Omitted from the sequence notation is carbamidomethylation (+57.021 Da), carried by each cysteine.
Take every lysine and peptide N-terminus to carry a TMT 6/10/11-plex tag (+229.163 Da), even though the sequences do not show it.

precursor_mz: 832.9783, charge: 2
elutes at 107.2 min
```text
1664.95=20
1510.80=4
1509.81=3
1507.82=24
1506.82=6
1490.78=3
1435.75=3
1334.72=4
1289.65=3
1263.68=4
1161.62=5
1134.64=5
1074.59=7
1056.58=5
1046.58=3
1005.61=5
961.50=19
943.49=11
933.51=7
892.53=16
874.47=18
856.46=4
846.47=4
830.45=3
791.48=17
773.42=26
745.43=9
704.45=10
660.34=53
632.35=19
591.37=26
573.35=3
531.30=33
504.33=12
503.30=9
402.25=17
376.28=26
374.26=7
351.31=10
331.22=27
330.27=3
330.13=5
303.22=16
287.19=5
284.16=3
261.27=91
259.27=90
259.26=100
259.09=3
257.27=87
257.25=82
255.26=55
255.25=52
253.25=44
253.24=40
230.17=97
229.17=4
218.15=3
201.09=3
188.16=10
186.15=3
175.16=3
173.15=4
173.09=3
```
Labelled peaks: 230.17: tag ion | 303.22: a1+ | 330.13: internal-AEE | 331.22: b1+ | 374.26: a2+ | 376.28: y1+ | 402.25: b2+ | 504.33: y2+ | 531.30: b3+ | 573.35: y3-H2O+ | 591.37: y3+ | 632.35: a4+ | 660.34: b4+ | 704.45: y4+ | 745.43: a5+ | 773.42: b5+ | 791.48: y5+ | 846.47: a6+ | 856.46: b6-H2O+ | 874.47: b6+ | 892.53: y6+ | 933.51: a7+ | 943.49: b7-H2O+ | 961.50: b7+ | 1005.61: y7+ | 1056.58: b8-H2O+ | 1074.59: b8+ | 1161.62: b9+ | 1664.95: precursor+
Peptide candidates:
1. TAEELTSLSQK | 99%
PTMs: only the fixed ones | Formula: C66[13C]8H127N15[15N]2O25 | Theoretical neutral mass: 1663.9398 Da | Mass error: +1.3 ppm | Cleavages seen: 10 of 10 | Neutral mass: 1663.942 Da | Order not shown by the fragments: none

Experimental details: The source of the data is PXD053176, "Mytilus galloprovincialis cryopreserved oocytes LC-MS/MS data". The sample comes from Mytilus galloprovincialis. Conditions of this sample: material: oocytes; multiplexed conditions: seawater control, DMSO 1.5 M, ethylene glycol 1.5 M, each cryoprotectant with flash freezing or monitored slow freezing; fraction: 4. Enzyme used for proteolysis: trypsin. Recorded on LTQ Orbitrap Elite.